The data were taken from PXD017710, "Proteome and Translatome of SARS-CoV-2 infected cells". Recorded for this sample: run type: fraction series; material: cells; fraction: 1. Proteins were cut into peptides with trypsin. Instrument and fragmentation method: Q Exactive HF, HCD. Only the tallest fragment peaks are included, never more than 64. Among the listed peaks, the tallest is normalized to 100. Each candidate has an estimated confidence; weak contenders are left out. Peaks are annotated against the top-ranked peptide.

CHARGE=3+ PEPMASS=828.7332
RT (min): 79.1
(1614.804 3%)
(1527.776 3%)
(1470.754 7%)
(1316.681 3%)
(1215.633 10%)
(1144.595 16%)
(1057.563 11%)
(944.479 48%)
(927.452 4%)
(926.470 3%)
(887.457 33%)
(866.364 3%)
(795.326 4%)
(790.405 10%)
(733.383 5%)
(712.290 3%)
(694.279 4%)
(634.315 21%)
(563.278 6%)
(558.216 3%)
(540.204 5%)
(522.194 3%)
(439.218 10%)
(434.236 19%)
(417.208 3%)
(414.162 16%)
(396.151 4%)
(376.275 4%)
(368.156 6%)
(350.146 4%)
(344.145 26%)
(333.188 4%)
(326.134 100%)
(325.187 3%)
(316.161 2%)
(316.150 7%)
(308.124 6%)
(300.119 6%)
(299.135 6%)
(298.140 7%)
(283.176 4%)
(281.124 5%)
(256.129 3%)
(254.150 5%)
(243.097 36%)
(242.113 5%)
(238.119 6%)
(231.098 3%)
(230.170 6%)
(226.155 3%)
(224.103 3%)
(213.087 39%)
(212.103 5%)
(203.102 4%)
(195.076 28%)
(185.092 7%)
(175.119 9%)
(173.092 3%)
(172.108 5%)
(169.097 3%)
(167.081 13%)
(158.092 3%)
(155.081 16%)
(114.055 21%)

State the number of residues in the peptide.
Residue count: 27.

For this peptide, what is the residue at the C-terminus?
Arginine, R.

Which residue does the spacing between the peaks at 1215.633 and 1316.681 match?
The gap is 101.048, which matches threonine (T), residue mass 101.048.

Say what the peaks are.
175.12 [y1 +R] | 333.19 [y3 +GT] | 434.24 [y4 +T] | 563.28 [y5 +E] | 634.32 [y6 +A] | 733.38 [y7 +V] | 790.41 [y8 +G] | 887.46 [y9 +P] | 944.48 [y10 +G] | 1057.56 [y11 +L] | 1144.60 [y12 +S] | 1215.63 [y13 +A] | 1316.68 [y14 +T] | 1470.75 [y16 +PG] | 1527.78 [y17 +G] | 1614.80 [y18 +S] | 114.06 [b1 +(ac)-A] | 243.10 [b2 +E] | 344.15 [b3 +T] | 158.09 [y1-NH3] | 316.16 [y3-NH3] | 417.21 [y4-NH3] | 926.47 [y10-H2O] | 927.45 [y10-NH3] | 326.13 [b3-H2O] | 439.22 [b4-H2O] | 316.15 [a3] | 155.08 [int(PG)] | 173.09 [int(TA)] | 203.10 [int(ET-CO)] | 212.10 [int(GPG)] | 213.09 [int(ET-H2O)] | 224.10 [int(PGS-H2O)] | 231.10 [int(ET)] | 238.12 [int(PGT-H2O)] | 242.11 [int(PGS)] | 254.15 [int(PGV)] | 256.13 [int(PGT)] | 299.14 [int(PGSG)] | 325.19 [int(LGPG)] | 414.16 [int(PGSGD)]

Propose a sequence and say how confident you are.
1) (ac)-AETLPGSGDSGPGTASLGPGVAETGTR [0.99]

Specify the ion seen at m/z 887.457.
What appears at m/z 887.457 is y9, namely the last 9 residues (PGVAETGTR), charge 1+.

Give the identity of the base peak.
The annotation at m/z 326.134 is b3-H2O, which stands for the first 3 residues (AET), charge 1+ after loss of water.

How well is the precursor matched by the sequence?
With a calculated m/z of 828.7331, the error comes to +0.1 ppm.

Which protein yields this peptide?
Scaffold attachment factor B2 (SAFB2, Q14151), residues 2 to 28.